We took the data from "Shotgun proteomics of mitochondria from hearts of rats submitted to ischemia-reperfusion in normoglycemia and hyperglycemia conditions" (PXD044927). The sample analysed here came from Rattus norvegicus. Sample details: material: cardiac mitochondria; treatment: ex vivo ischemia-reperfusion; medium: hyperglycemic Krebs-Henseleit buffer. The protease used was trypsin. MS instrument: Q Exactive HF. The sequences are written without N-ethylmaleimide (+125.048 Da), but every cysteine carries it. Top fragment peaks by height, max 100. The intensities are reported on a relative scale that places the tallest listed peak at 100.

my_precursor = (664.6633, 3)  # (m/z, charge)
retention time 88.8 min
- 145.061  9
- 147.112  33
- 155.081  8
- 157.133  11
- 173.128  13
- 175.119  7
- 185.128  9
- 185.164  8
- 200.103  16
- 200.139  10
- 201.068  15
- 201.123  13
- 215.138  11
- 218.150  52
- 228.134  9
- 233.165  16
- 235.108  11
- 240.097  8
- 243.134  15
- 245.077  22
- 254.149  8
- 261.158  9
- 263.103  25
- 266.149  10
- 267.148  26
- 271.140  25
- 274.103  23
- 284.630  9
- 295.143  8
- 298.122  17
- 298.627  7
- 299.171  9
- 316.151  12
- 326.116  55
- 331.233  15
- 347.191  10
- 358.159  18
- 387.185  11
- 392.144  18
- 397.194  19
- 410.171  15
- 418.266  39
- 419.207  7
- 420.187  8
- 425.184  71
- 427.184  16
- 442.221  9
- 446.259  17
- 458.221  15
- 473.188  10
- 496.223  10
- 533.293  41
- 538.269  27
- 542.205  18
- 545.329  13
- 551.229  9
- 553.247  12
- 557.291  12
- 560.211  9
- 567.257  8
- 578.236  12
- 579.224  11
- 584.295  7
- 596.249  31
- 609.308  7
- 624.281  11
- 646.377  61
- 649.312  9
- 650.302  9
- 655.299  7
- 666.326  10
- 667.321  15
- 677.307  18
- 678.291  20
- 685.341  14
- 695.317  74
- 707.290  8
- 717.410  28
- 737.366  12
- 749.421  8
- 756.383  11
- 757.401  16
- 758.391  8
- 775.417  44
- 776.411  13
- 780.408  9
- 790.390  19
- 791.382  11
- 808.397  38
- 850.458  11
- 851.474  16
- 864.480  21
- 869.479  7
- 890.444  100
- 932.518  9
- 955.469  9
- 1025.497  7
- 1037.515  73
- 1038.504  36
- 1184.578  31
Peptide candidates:
1) QAAPCVLFFDELDSIAK - 0.99
Modified residues: only the fixed ones
Calculated monoisotopic mass: 1990.9710 Da
Protein: Transitional endoplasmic reticulum ATPase (Vcp, P46462)
Taxon: Rattus norvegicus
Precursor neutral mass: 1990.968 Da
Order not fixed by the main ion series: Q1-A2, P4-C5
Peak assignments: [(147.11, "y1"), (157.13, "int IA-CO"), (185.13, "int IA"), (200.10, "b2"), (200.14, "y2-H2O"), (201.12, "y2-NH3"), (215.14, "int EL-CO"), (218.15, "y2"), (233.17, "int LF-CO"), (235.11, "int FD-CO"), (243.13, "int EL"), (245.08, "int DE"), (261.16, "int LF"), (263.10, "int FD"), (267.15, "y5^2+"), (271.14, "b3"), (295.14, "int FF"), (298.12, "int PC-CO"), (316.15, "int LDS"), (326.12, "int PC"), (331.23, "y3"), (358.16, "int DEL"), (392.14, "int FDE"), (410.17, "int FFD"), (418.27, "y4"), (425.18, "int PCV"), (473.19, "int DELD"), (496.22, "int APCV"), (533.29, "y5"), (538.27, "int PCVL"), (578.24, "b5-H2O"), (579.22, "b5-NH3"), (596.25, "b5"), (646.38, "y6"), (667.32, "a6"), (677.31, "b6-H2O"), (678.29, "b6-NH3"), (685.34, "int PCVLF"), (695.32, "b6"), (757.40, "y7-H2O"), (758.39, "y7-NH3"), (775.42, "y7"), (780.41, "a7"), (790.39, "b7-H2O"), (808.40, "b7"), (890.44, "y8"), (955.47, "b8"), (1037.52, "y9"), (1184.58, "y10")]
Likely interfering peptide: SGELAVQALEQFATVVEAK, 3+, precursor 664.02. Ions: b2 145.06, b3 274.10, y3 347.19, b4 387.19, y4 446.26, b5 458.22, y5 545.33, b6 557.29, y7 717.41, b8 756.38, y8 864.48